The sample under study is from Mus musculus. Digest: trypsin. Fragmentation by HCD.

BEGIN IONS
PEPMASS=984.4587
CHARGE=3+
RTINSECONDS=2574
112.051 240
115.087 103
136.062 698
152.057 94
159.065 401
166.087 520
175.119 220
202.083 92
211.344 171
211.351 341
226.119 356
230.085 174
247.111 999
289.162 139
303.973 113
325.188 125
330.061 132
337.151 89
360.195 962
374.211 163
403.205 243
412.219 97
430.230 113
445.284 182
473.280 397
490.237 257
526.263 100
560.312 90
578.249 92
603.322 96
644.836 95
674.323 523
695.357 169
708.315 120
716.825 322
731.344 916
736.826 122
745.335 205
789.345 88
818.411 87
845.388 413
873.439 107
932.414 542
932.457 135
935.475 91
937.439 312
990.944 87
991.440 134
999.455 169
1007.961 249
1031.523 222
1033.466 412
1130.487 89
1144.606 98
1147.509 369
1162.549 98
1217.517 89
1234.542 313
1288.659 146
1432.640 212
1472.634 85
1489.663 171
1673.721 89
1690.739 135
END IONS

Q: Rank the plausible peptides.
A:
* VM(ox)IISTM(ox)EPQVSNGPTSNTSNGPSSNNR, 99%

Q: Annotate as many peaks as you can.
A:
175.119 → y1
289.162 → y2
403.205 → y3
490.237 → y4
674.323 → y6
731.344 → y7
845.388 → y8
932.414 → y9
1033.466 → y10
1147.509 → y11
1234.542 → y12
1432.640 → y14
716.825 → y14²⁺
1489.663 → y15
745.335 → y15²⁺
1690.739 → y17
1007.961 → y20²⁺
247.111 → b2
360.195 → b3
473.280 → b4
560.312 → b5
937.439 → b8
1162.549 → b10
1130.487 → y11-NH3
1217.517 → y12-NH3
708.315 → y14-NH3²⁺
1472.634 → y15-NH3
736.826 → y15-NH3²⁺
1673.721 → y17-NH3
999.455 → y20-NH3²⁺
873.439 → b8-CH4SO
445.284 → a4
202.083 → int SN
226.119 → int PQ
325.188 → int PQV
374.211 → int M(ox)II
412.219 → int PQVS
526.263 → int PQVSN

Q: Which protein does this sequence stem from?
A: Isoform 3 of ELAV-like protein 4 (Elavl4, Q61701-4), residues 2 to 29.